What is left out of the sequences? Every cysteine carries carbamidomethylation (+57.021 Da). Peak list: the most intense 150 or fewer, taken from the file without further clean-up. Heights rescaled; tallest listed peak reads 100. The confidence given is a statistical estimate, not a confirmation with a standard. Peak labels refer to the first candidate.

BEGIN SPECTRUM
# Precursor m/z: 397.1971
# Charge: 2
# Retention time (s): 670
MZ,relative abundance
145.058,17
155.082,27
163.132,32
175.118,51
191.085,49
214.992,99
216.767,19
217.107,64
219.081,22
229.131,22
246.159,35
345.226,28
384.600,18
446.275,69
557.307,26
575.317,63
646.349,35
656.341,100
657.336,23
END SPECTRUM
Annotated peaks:
446.28 y4
575.32 y5
175.12 y1
191.09 a2
646.35 y6
246.16 y2
345.23 y3
155.08 b2-CH4SO
557.31 y5-H2O
229.13 y2-NH3
219.08 b2
Candidate: M[Oxidation]AETVAR
P(correct): 0.99
Calculated monoisotopic mass: 792.3800 Da
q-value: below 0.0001
Precursor neutral mass: 792.380 Da
Residues whose order the peaks leave open: none

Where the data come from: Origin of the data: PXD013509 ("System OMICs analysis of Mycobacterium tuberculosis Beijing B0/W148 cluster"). Organism(s): Mycobacterium tuberculosis. Cells grown statically in Middlebrook 7H9 with OADC, bead-beating lysis, SDS/DTT, 1D SDS-PAGE, in-gel trypsin digestion (fractionated or total load), C18 cleanup; nano-LC C18 with Q Exactive HF, data-dependent top-25 HCD. Recorded for this sample: material: cells; medium: Middlebrook 7H9 with OADC; extract: whole-cell lysate, in-gel trypsin digest. Enzyme: trypsin.